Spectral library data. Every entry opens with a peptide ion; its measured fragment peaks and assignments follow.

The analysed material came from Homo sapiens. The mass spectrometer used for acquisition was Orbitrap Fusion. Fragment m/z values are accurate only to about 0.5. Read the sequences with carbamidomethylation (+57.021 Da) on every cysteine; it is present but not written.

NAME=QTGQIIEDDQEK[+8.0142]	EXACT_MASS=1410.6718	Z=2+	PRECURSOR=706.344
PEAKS
129.08 (37.3)
137.12 (45.3) (y1-H2O)
155.07 (36.5) (y1)
185.14 (40.5)
186.11 (74.2)
195.03 (27.0)
199.14 (18.6)
213.10 (24.2) (b2-NH3)
227.08 (20.9)
230.15 (29.6) (b2)
254.11 (19.7)
266.12 (32.6)
269.13 (18.7) (b3-H2O)
284.15 (31.9) (y2)
287.15 (63.4) (b3)
370.15 (18.2)
395.20 (23.2) (y3-NH3)
397.21 (22.9) (b4-H2O)
398.18 (80.1) (b4-NH3)
399.12 (31.9)
412.28 (23.5) (y3)
415.12 (20.5) (b4)
466.21 (22.7)
474.21 (25.5)
499.52 (53.4) (y8²⁺)
511.21 (39.6) (b5-NH3)
512.36 (18.8)
527.30 (44.6) (y4)
605.40 (44.4)
623.38 (26.7) (b6-H2O)
641.34 (19.7) (b6)
642.37 (55.3) (y5 or y11²⁺)
643.37 (29.7)
648.48 (19.1)
658.48 (19.7)
666.25 (18.0)
667.17 (19.3)
670.92 (20.5)
675.50 (19.1)
683.54 (46.4)
688.51 (25.0)
689.38 (18.4)
697.63 (97.1) (parent-H2O²⁺)
698.45 (34.0)
703.27 (20.4)
725.36 (19.0)
753.43 (24.1) (b7-NH3)
754.38 (23.1)
771.35 (78.4) (y6)
772.32 (41.4) (y6 iso1)
774.30 (42.1)
884.45 (97.4) (y7)
885.41 (57.0)
886.45 (25.1)
887.43 (68.3)
983.46 (20.8) (b9-NH3)
997.50 (100.0) (y8)
998.46 (65.6) (y8 iso1)
1000.53 (38.0) (b9)
1111.51 (22.9) (b10-NH3)
1129.54 (64.9)
1182.56 (29.4) (y10)
1183.57 (22.6) (y10 iso1)
1228.56 (25.7)
Confidence: 99%

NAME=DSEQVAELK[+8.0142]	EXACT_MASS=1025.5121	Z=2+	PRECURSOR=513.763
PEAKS
101.08 (21.7)
102.09 (74.3)
110.11 (68.9)
129.15 (25.1)
130.07 (33.1)
136.17 (14.8)
137.15 (84.4) (y1-H2O)
141.13 (14.8)
143.13 (40.9)
155.08 (50.0) (y1)
156.99 (18.1)
171.06 (37.0)
173.10 (42.2)
175.08 (73.0) (a2)
183.18 (29.3)
185.08 (53.3) (b2-H2O)
189.09 (35.8)
199.07 (25.8)
200.10 (17.2)
201.11 (38.4)
203.01 (31.4) (b2)
211.16 (13.8)
217.05 (40.6)
240.13 (26.8)
249.07 (14.4)
250.13 (16.6) (y2-H2O)
258.11 (15.3)
267.11 (23.0)
268.18 (90.4) (y2)
270.14 (21.1)
274.14 (30.3)
282.16 (22.7)
300.18 (24.2)
314.10 (41.7) (b3-H2O)
332.21 (13.2) (b3)
339.23 (24.6)
340.19 (16.2)
379.30 (28.7)
380.20 (14.0)
397.25 (20.1) (y3)
410.25 (16.9)
411.28 (20.3)
428.33 (16.0)
442.16 (13.5) (b4-H2O)
456.02 (17.0)
468.31 (75.0) (y4)
469.30 (20.9) (y4 iso1)
527.26 (27.1)
531.71 (19.3)
559.25 (13.7) (b5)
567.31 (53.9) (y5)
568.28 (19.7) (y5 iso1)
613.35 (13.3)
656.32 (18.6)
677.37 (14.1) (y6-H2O)
678.38 (40.7)
679.43 (15.0)
695.41 (32.7) (y6)
696.50 (17.8) (y6 iso1)
824.44 (23.7) (y7)
825.45 (13.5) (y7 iso1)
980.48 (100.0)
981.48 (56.0)
982.48 (20.5)
Confidence: 99%

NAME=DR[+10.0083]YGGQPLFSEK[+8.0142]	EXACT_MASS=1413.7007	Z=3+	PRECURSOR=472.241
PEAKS
129.11 (25.4)
130.09 (14.1)
136.11 (38.5) (immonium Y)
137.15 (72.9) (y1-H2O)
155.11 (45.9) (y1)
159.09 (19.6)
167.07 (12.0)
169.10 (13.0)
173.11 (32.0)
175.07 (11.7)
183.12 (55.3)
185.15 (30.5)
187.10 (14.9)
201.16 (31.5)
211.15 (38.3)
217.09 (17.8)
235.13 (14.4)
248.14 (11.9)
253.11 (15.7)
257.81 (18.5)
264.15 (14.1) (b2-H2O)
265.12 (26.2) (b2-NH3)
266.12 (40.4)
273.13 (12.6)
282.12 (29.0) (b2)
284.16 (21.6) (y2)
328.79 (12.8)
346.14 (12.0)
355.13 (21.2)
358.26 (14.2)
364.53 (28.0)
365.24 (14.7)
370.17 (14.6)
371.20 (65.8) (y3)
427.26 (11.3)
444.25 (12.3)
445.20 (19.9) (b3)
461.24 (14.2)
484.29 (20.6)
500.25 (15.6) (y4-H2O)
502.26 (23.5) (b4)
518.28 (85.4) (y4)
519.28 (20.6) (y4 iso1)
531.30 (22.5) (a5)
559.29 (69.1) (b5)
560.28 (22.1) (b5 iso1)
576.25 (100.0)
577.20 (34.3)
602.36 (13.3)
631.38 (31.7) (y5)
632.29 (16.1) (y5 iso1)
656.47 (15.1)
659.32 (46.5)
660.24 (13.4)
670.34 (31.2)
686.34 (20.9)
687.35 (78.3) (b6)
688.36 (25.6) (b6 iso1)
728.39 (57.8) (y6)
729.37 (20.8) (y6 iso1)
730.51 (20.1)
731.42 (16.5)
743.45 (16.9)
747.48 (11.5)
Confidence: 99%

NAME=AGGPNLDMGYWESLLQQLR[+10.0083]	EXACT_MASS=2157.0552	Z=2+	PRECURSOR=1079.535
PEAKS
159.07 (15.1) (immonium W)
185.09 (36.3) (y1)
201.14 (13.2)
212.11 (27.3)
213.07 (13.7)
229.13 (14.8)
269.17 (14.9)
286.08 (13.3)
298.15 (25.6) (y2)
325.16 (21.7)
326.11 (16.6)
352.20 (29.2)
354.18 (13.3)
380.10 (38.7) (b5-NH3)
381.13 (14.5)
382.21 (12.3)
389.16 (15.1)
397.21 (20.5) (b5)
415.17 (12.3)
423.15 (16.9)
426.20 (28.4) (y3)
439.20 (20.1)
440.21 (25.7)
465.26 (27.2)
466.18 (14.0)
481.20 (12.4)
482.21 (18.3) (a6)
493.28 (28.3) (b6-NH3)
494.23 (20.3)
497.23 (15.3)
510.29 (20.9) (b6)
511.27 (14.0)
554.29 (42.6) (y4)
555.29 (12.3) (y4 iso1)
607.36 (14.1) (b7-H2O)
609.22 (12.5)
625.32 (15.2) (b7)
667.39 (39.3) (y5)
668.42 (12.6) (y5 iso1)
780.46 (21.2) (y6)
867.50 (50.8) (y7)
868.46 (27.3) (y7 iso1)
996.53 (48.9) (y8)
997.52 (33.5) (y8 iso1)
1062.55 (12.5)
1182.61 (88.6) (y9)
1183.60 (66.7) (y9 iso1)
1184.56 (22.7)
1189.50 (12.9)
1190.54 (17.4)
1345.65 (40.0) (y10)
1346.64 (29.7) (y10 iso1)
1347.65 (15.0)
1402.68 (95.4) (y11)
1403.65 (100.0) (y11 iso1)
1404.64 (39.0)
1533.64 (61.6) (y12)
1534.68 (62.3) (y12 iso1)
1535.75 (32.7)
1648.68 (76.6) (y13)
1649.71 (87.0) (y13 iso1)
1650.70 (35.4)
1761.86 (12.4) (y14)
1762.76 (16.7) (y14 iso1)
Confidence: 99%

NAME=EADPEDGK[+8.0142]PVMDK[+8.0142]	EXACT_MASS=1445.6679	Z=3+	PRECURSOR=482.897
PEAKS
129.11 (7.4)
136.13 (9.4)
137.14 (100.0) (y1-H2O)
141.09 (7.2)
155.06 (96.6) (y1)
156.05 (9.2)
169.11 (13.0)
173.05 (30.7) (a2)
175.07 (7.9)
183.09 (41.5) (b2-H2O)
184.09 (7.1)
185.07 (20.3)
187.07 (7.0)
194.14 (17.2)
197.15 (20.8)
199.08 (36.7)
201.09 (11.5) (b2)
213.10 (8.6)
227.09 (25.4)
234.15 (10.4)
252.08 (11.4) (y2-H2O)
270.11 (33.4) (y2)
291.12 (9.6)
298.18 (11.0)
299.18 (20.1) (y5²⁺)
299.80 (6.2)
309.15 (6.7)
328.15 (8.1)
342.09 (26.7)
343.05 (6.6)
377.90 (23.6) (y10³⁺)
395.90 (8.1) (y7²⁺)
399.12 (8.2)
401.17 (43.0) (y3)
402.17 (11.3) (y3 iso1)
440.20 (8.1)
443.18 (19.7)
444.17 (7.6)
453.37 (13.3) (y8²⁺)
461.11 (6.2)
474.91 (14.9)
489.37 (8.4)
500.15 (12.3) (y4)
508.65 (15.8)
509.33 (9.0)
517.45 (15.1)
518.26 (7.3)
535.27 (16.3)
548.23 (8.4)
557.25 (6.1) (y10-H2O²⁺)
566.40 (53.6) (y10²⁺)
579.26 (8.8) (y5-H2O)
596.25 (7.0)
597.31 (83.3) (y5)
598.28 (26.9) (y5 iso1)
599.28 (6.3)
636.37 (8.0)
790.41 (16.7) (y7)
862.40 (6.4)
905.43 (29.8) (y8)
906.39 (12.2) (y8 iso1)
1016.38 (7.9) (y9-H2O)
1034.40 (21.1) (y9)
1035.42 (11.0) (y9 iso1)
Confidence: 99%